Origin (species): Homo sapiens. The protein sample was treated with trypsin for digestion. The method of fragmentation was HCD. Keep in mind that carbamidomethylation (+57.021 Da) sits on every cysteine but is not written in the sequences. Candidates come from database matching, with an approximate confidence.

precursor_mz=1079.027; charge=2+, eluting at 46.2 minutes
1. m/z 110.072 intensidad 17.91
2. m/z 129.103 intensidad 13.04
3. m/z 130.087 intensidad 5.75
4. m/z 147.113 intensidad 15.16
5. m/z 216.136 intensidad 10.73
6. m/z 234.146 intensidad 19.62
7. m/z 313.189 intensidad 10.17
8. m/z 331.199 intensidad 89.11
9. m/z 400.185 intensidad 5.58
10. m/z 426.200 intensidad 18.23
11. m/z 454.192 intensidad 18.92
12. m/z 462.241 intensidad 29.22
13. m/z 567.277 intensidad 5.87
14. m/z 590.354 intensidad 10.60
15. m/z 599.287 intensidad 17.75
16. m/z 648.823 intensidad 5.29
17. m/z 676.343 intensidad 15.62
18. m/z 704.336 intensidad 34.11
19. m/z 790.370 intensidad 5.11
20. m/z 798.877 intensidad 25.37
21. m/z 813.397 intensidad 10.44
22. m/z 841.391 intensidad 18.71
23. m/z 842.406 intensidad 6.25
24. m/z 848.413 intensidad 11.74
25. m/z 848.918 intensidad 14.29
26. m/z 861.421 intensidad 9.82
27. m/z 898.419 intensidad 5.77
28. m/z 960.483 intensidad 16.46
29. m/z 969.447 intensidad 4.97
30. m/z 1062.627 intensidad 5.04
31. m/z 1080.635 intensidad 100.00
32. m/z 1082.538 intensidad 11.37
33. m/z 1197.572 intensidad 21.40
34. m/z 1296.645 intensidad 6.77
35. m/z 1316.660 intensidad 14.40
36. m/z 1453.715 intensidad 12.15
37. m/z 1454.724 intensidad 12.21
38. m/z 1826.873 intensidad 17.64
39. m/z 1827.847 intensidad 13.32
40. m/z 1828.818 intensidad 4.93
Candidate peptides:
- (pyro)-QNDILHHGALDVGENVMPSK: high
Mods: cyclisation to pyroglutamate on the N-terminus
Molecular formula: C92H145N27O31S
Backbone bonds with an ion: 14 of 19
Species: Homo sapiens
Stretches of unproven order: Q1-I4, G13-N15
What each peak is:
1. m/z 110.072 intensidad 17.91 "imm H"
2. m/z 129.103 intensidad 13.04 "y1-H2O"
3. m/z 130.087 intensidad 5.75 "y1-NH3"
4. m/z 147.113 intensidad 15.16 "y1"
5. m/z 216.136 intensidad 10.73 "y2-H2O"
6. m/z 234.146 intensidad 19.62 "y2"
7. m/z 313.189 intensidad 10.17 "y3-H2O"
8. m/z 331.199 intensidad 89.11 "y3"
9. m/z 400.185 intensidad 5.58 "internal VGEN"
10. m/z 426.200 intensidad 18.23 "a4"
11. m/z 454.192 intensidad 18.92 "b4"
12. m/z 462.241 intensidad 29.22 "y4"
13. m/z 567.277 intensidad 5.87 "b5"
14. m/z 590.354 intensidad 10.60 "?"
15. m/z 599.287 intensidad 17.75 "b11 2+"
16. m/z 648.823 intensidad 5.29 "b12 2+"
17. m/z 676.343 intensidad 15.62 "a6"
18. m/z 704.336 intensidad 34.11 "b6"
19. m/z 790.370 intensidad 5.11 "b15-NH3 2+"
20. m/z 798.877 intensidad 25.37 "b15 2+"
21. m/z 813.397 intensidad 10.44 "?"
22. m/z 841.391 intensidad 18.71 "b7"
23. m/z 842.406 intensidad 6.25 "?"
24. m/z 848.413 intensidad 11.74 "b16 2+"
25. m/z 848.918 intensidad 14.29 "b16 2+ iso1"
26. m/z 861.421 intensidad 9.82 "y8"
27. m/z 898.419 intensidad 5.77 "b8"
28. m/z 960.483 intensidad 16.46 "y9"
29. m/z 969.447 intensidad 4.97 "b9"
30. m/z 1062.627 intensidad 5.04 "?"
31. m/z 1080.635 intensidad 100.00 "?"
32. m/z 1082.538 intensidad 11.37 "b10"
33. m/z 1197.572 intensidad 21.40 "b11"
34. m/z 1296.645 intensidad 6.77 "b12"
35. m/z 1316.660 intensidad 14.40 "y13"
36. m/z 1453.715 intensidad 12.15 "y14"
37. m/z 1454.724 intensidad 12.21 "y14 iso1"
38. m/z 1826.873 intensidad 17.64 "b17"
39. m/z 1827.847 intensidad 13.32 "?"
40. m/z 1828.818 intensidad 4.93 "?"